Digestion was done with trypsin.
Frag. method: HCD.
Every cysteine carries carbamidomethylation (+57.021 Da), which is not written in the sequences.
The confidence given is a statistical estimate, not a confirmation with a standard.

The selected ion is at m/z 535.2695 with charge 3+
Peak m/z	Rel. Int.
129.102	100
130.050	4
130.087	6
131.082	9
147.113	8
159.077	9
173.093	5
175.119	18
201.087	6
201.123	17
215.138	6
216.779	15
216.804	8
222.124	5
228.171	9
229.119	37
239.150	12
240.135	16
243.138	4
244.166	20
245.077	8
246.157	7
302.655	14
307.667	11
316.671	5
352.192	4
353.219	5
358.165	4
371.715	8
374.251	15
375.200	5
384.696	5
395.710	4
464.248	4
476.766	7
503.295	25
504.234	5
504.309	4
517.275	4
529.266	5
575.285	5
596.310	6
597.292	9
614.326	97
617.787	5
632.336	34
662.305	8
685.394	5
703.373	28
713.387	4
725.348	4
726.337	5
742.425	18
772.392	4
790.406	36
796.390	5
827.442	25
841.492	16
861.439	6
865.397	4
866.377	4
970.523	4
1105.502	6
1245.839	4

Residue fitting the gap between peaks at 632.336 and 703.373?
The spacing of 71.037 matches alanine (A), whose residue mass is 71.037.

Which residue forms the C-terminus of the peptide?
K (lysine).

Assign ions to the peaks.
147.113: y1, 374.251: y3, 503.295: y4, 632.336: y5, 316.671: y5++, 703.373: y6, 352.192: y6++, 790.406: y7, 395.710: y7++, 861.439: y8, 1105.502: y10, 617.787: y11++, 614.326: b5, 307.667: b5++, 129.102: y1-H2O, 130.087: y1-NH3, 772.392: y7-H2O, 239.150: b2-H2O, 240.135: b2-NH3, 353.219: b3-NH3, 596.310: b5-H2O, 597.292: b5-NH3, 725.348: b6-H2O, 726.337: b6-NH3, 796.390: b7-H2O, 529.266: prec-H2O+++, 131.082: internal-AS-CO, 159.077: internal-AS, 173.093: internal-EA-CO, 201.087: internal-EA, 245.077: internal-ED

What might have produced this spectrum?
QKIEDEASAEEARK
Confidence in the match: almost certain

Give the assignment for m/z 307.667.
The peak at m/z 307.667 belongs to b5++, i.e. the first 5 residues (QKIED), charge 2+.

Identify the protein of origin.
Major vault protein (EmuJ_000142500, M5A7J4), residues 688 to 701 (not unique: other genes encoding it, 1).